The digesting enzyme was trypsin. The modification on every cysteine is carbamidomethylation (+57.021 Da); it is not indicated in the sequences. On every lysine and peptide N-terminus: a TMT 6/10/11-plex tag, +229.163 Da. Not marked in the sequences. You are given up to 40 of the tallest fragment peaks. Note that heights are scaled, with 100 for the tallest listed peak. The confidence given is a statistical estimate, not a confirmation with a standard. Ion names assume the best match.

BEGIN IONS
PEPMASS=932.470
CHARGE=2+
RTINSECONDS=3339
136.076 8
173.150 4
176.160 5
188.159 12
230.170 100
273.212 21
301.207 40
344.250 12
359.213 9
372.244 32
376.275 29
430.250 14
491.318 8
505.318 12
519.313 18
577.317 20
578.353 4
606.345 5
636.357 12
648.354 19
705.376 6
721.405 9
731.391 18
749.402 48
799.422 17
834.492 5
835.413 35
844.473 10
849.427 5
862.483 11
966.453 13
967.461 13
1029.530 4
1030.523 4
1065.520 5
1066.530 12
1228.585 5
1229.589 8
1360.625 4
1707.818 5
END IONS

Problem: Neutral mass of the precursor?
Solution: It comes to 1862.925 Da, via (m/z − 1.00728) × 2.

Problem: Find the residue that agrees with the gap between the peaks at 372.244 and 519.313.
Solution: Measured gap 147.069 versus residue mass 147.068: a match to phenylalanine (F).

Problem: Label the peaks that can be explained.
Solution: 376.275 is y1 +K | 505.318 is y2 +E | 636.357 is y3 +M | 799.422 is y4 +Y | 1029.530 is y6 +MV | 301.207 is b1 +A | 372.244 is b2 +A | 519.313 is b3 +F | 606.345 is b4 +S | 835.413 is b6 +ND | 966.453 is b7 +M | 1065.520 is b8 +V | 1228.585 is b9 +Y | 273.212 is a1 | 344.250 is a2 | 491.318 is a3 | 578.353 is a4 | 136.076 is imm Y | 230.170 is whole tag | 967.461 is b7 M+1

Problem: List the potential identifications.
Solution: AAFSNDMVYMEK [confident]